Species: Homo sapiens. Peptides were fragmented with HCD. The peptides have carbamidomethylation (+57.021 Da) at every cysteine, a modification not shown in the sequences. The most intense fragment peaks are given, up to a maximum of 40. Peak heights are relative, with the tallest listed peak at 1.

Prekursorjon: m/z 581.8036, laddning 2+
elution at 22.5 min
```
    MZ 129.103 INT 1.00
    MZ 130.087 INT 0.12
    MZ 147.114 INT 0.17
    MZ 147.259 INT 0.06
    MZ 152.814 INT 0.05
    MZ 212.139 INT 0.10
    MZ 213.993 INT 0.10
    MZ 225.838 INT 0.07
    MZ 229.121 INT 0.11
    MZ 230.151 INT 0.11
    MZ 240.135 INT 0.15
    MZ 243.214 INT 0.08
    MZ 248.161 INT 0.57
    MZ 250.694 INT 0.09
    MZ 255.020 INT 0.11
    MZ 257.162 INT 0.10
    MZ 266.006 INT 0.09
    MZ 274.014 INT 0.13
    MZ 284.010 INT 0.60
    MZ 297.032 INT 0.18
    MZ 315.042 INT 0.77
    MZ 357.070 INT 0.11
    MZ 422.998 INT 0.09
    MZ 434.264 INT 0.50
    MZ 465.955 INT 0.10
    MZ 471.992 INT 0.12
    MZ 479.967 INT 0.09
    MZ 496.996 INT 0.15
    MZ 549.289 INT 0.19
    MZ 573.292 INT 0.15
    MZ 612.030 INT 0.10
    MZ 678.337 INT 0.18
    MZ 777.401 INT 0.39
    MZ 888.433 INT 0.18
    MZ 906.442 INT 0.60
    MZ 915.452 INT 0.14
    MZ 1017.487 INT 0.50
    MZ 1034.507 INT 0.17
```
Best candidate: KQEVEDSVTK (0.99)
Molecular formula: C48H83N13O20
Calculated monoisotopic mass: 1161.5877 Da
Precursor mass error: +4.2 ppm
Backbone bonds with an ion: 8 of 9
Source protein: GRIP and coiled-coil domain-containing protein 2 (GCC2, Q8IWJ2)
Position in protein: 103-112
Taxon: Homo sapiens
Precursor neutral mass: 1161.593 Da
Peak identities:
```
    MZ 129.103 INT 1.00 y1-H2O
    MZ 130.087 INT 0.12 y1-NH3
    MZ 147.114 INT 0.17 y1
    MZ 147.259 INT 0.06 ?
    MZ 152.814 INT 0.05 ?
    MZ 212.139 INT 0.10 ?
    MZ 213.993 INT 0.10 ?
    MZ 225.838 INT 0.07 ?
    MZ 229.121 INT 0.11 internal EV
    MZ 230.151 INT 0.11 y2-H2O
    MZ 240.135 INT 0.15 b2-NH3
    MZ 243.214 INT 0.08 ?
    MZ 248.161 INT 0.57 y2
    MZ 250.694 INT 0.09 ?
    MZ 255.020 INT 0.11 ?
    MZ 257.162 INT 0.10 b2
    MZ 266.006 INT 0.09 ?
    MZ 274.014 INT 0.13 ?
    MZ 284.010 INT 0.60 ?
    MZ 297.032 INT 0.18 ?
    MZ 315.042 INT 0.77 ?
    MZ 357.070 INT 0.11 ?
    MZ 422.998 INT 0.09 ?
    MZ 434.264 INT 0.50 y4
    MZ 465.955 INT 0.10 ?
    MZ 471.992 INT 0.12 ?
    MZ 479.967 INT 0.09 ?
    MZ 496.996 INT 0.15 ?
    MZ 549.289 INT 0.19 y5
    MZ 573.292 INT 0.15 prec-NH3++
    MZ 612.030 INT 0.10 ?
    MZ 678.337 INT 0.18 y6
    MZ 777.401 INT 0.39 y7
    MZ 888.433 INT 0.18 y8-H2O
    MZ 906.442 INT 0.60 y8
    MZ 915.452 INT 0.14 b8
    MZ 1017.487 INT 0.50 y9-NH3
    MZ 1034.507 INT 0.17 y9
```